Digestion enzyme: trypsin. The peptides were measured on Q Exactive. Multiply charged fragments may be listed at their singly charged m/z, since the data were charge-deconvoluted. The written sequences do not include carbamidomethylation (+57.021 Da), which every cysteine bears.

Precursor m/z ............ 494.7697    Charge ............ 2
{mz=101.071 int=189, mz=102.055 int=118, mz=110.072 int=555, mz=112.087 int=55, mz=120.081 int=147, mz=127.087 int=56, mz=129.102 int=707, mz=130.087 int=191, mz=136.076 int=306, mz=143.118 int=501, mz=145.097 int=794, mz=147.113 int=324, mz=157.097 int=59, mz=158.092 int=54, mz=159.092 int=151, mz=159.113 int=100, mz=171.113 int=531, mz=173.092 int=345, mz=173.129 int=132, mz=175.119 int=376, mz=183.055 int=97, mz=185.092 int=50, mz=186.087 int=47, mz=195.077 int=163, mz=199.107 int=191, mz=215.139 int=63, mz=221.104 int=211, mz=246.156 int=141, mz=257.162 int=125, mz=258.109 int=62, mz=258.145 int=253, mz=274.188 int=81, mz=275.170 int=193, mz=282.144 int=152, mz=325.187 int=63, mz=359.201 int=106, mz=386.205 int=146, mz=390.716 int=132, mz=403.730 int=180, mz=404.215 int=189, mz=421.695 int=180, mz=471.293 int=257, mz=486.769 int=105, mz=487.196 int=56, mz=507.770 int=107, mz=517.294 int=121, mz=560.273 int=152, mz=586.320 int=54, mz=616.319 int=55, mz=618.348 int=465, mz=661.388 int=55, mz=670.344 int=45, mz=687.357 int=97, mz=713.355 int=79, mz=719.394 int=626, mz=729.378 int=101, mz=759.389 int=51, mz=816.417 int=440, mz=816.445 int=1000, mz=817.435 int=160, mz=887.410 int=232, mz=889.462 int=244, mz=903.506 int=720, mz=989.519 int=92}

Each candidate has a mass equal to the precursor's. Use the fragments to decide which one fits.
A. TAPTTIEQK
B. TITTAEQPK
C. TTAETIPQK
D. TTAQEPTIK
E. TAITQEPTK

A, peptide TAPTTIEQK. Matching the b and y ions to the spectrum gives 8 for A, 2 for B, 2 for C, 1 for D and 3 for E.

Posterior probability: 99%
Marked peaks:
y7: 816.445
a2: 145.097
y1-H2O: 129.102
y6: 719.394
y5: 618.348
b2: 173.092
y1: 147.113
y2-NH3: 258.145
y2: 275.170
y1-NH3: 130.087
imm(Q): 101.071
y3: 404.215
y3-H2O: 386.205
y2-H2O: 257.162
y4: 517.294
imm(E): 102.055
internal-PTTIEQ: 670.344